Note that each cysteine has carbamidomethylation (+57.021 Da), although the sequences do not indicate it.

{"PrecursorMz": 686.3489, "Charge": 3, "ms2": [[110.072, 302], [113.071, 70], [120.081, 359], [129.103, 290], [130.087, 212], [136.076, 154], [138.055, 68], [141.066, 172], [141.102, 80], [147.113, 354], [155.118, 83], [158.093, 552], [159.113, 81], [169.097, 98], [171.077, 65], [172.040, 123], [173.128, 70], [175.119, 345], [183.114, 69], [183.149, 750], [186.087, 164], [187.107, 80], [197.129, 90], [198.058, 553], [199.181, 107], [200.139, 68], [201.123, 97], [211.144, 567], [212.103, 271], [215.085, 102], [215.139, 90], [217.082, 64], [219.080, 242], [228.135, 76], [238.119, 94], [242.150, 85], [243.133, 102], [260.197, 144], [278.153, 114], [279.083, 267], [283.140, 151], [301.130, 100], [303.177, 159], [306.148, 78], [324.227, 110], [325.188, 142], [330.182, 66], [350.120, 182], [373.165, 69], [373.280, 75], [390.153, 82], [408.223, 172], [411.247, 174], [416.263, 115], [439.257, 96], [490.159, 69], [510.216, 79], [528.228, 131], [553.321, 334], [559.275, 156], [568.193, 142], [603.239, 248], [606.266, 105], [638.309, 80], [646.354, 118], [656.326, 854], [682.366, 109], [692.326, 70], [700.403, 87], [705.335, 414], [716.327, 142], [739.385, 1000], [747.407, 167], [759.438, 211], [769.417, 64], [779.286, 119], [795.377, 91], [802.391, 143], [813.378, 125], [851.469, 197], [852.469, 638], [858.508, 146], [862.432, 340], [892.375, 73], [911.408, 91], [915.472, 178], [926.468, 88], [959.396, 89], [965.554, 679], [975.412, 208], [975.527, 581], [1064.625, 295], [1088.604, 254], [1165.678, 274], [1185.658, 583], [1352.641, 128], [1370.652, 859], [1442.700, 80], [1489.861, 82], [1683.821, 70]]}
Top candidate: M[Oxidation]MAM[Oxidation]APNLTVLIGEHIGAR
Probability: 50%
Other contenders: MM[Oxidation]AM[Oxidation]APNLTVLIGEHIGAR, probability 50%
The peaks do not settle the modification site.
Precursor neutral mass: 2056.025 Da
Fragment assignments under the best match: 110.07 [imm. H]; 158.09 [y1-NH3]; 175.12 [y1]; 215.09 [b2-CH4SO]; 242.15 [internal IGA]; 279.08 [b2]; 283.14 [internal APN]; 303.18 [y3]; 325.19 [internal PNL]; 350.12 [b3]; 416.26 [y4]; 553.32 [y5]; 568.19 [b5]; 682.37 [y6]; 739.39 [y7]; 779.29 [b7]; 852.47 [y8]; 892.38 [b8]; 965.55 [y9]; 975.41 [b9-H2O]; 1064.63 [y10]; 1165.68 [y11]; 1489.86 [y14]

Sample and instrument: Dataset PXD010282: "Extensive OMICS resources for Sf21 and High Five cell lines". Organisms in this study: Spodoptera frugiperda and Trichoplusia ni. Enzymatic digestion was performed using trypsin. Multiply charged fragments may be listed at their singly charged m/z, since the data were charge-deconvoluted.